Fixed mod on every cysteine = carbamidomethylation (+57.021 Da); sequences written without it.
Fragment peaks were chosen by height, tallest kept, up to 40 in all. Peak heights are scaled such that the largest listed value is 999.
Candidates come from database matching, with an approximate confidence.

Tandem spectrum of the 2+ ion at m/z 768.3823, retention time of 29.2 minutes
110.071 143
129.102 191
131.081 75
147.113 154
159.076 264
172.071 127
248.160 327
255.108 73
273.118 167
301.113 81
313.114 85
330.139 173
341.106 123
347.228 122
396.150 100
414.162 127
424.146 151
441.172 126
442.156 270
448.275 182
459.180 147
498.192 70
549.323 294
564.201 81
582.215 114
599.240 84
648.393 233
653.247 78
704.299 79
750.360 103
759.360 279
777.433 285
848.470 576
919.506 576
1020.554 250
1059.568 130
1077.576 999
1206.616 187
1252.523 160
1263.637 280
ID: TGNGEGTAAEVTTVTK
Match confidence: 0.99
Other candidates: none in contention
Modified residues: none | Formula: C62H106N18O27 | Monoisotopic mass: 1534.7475 Da | Matched intensity: 81% | Bonds covered: 14 of 15 | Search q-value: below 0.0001 | Observed mass: 1534.750 Da | Residues whose order the peaks leave open: T1-G2
Interpreted peaks: 129.102 (y1-H2O); 131.081 (a2); 147.113 (y1); 159.076 (b2); 172.071 (internal GN); 248.160 (y2); 255.108 (b3-H2O); 273.118 (b3); 301.113 (internal NGE); 313.114 (b4-NH3); 330.139 (b4); 347.228 (y3); 441.172 (b5-H2O); 442.156 (b5-NH3); 448.275 (y4); 459.180 (b5); 498.192 (b6-H2O); 549.323 (y5); 599.240 (b7-H2O); 648.393 (y6); 777.433 (y7); 848.470 (y8); 919.506 (y9); 1020.554 (y10); 1059.568 (y11-H2O); 1077.576 (y11); 1206.616 (y12); 1263.637 (y13)

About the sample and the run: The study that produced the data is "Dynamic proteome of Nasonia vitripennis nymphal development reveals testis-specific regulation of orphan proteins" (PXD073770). The sample was sourced from Nasonia vitripennis. Digested with trypsin. MS/MS acquired on Q Exactive HF.